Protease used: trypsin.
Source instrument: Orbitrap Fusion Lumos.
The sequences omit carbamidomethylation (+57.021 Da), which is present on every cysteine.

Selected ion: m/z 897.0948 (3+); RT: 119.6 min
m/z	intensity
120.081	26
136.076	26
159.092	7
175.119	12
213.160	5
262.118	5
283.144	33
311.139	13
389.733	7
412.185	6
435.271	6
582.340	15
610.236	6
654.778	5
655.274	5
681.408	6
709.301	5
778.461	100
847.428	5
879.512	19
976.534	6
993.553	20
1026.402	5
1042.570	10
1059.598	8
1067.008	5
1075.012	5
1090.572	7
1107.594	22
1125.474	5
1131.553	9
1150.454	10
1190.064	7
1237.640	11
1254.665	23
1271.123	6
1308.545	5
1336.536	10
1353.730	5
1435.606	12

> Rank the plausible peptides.
FYTEWGNHDWVFNNTPVFFLR
How sure: 0.99

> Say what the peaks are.
175.119 y1, 435.271 y3, 582.340 y4, 681.408 y5, 778.461 y6, 389.733 y6++, 879.512 y7, 993.553 y8, 1107.594 y9, 1254.665 y10, 1353.730 y11, 1190.064 y19++, 311.139 b2, 412.185 b3, 1150.454 b9, 1336.536 b10, 1435.606 b11, 1090.572 y9-NH3, 1237.640 y10-NH3, 709.301 b5-H2O, 283.144 a2, 1308.545 a10, 262.118 FN internal, 120.081 immonium F, 136.076 immonium Y, 159.092 immonium W

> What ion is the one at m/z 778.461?
mz=778.461; ion=y6; description=the last 6 residues (PVFFLR), charge 1+

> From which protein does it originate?
Catalase T (CTT1, P06115), residues 125 to 145.